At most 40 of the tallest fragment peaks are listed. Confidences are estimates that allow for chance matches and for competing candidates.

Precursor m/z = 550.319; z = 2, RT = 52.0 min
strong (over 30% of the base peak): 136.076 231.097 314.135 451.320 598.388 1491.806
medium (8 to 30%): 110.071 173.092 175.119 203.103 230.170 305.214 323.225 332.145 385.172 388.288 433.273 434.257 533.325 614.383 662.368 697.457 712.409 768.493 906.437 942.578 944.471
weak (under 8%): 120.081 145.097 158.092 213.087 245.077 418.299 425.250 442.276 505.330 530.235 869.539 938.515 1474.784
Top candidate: TETAVFK(tmtpro), probability 0.99
Modified residues: a TMTpro tag on K7
Elemental formula: C44[13C]7H83N9[15N]2O15
Theoretical neutral mass: 1098.6246 Da
Intensity explained: 55%
Bond coverage: 5 of 6
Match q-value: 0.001
Organism: Mus musculus
Neutral mass: 1098.623 Da
Annotated peaks: {"120.081": "imm. F", "145.097": "int. TA-CO", "173.092": "int. TA", "203.103": "a2+", "213.087": "b2-H2O+", "231.097": "b2+", "305.214": "intact tag", "314.135": "b3-H2O+", "332.145": "b3+", "385.172": "b4-H2O+", "451.320": "y1+", "598.388": "y2+", "697.457": "y3+", "768.493": "y4+", "869.539": "y5+"}

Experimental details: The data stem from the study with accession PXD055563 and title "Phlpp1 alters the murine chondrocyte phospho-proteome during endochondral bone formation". Derived from Mus musculus. Conditions of this sample: material: chondrocytes; extract: total protein (unenriched); fraction: 07. Proteins were digested with trypsin. The mass spectrometer used for acquisition was Orbitrap Fusion Lumos.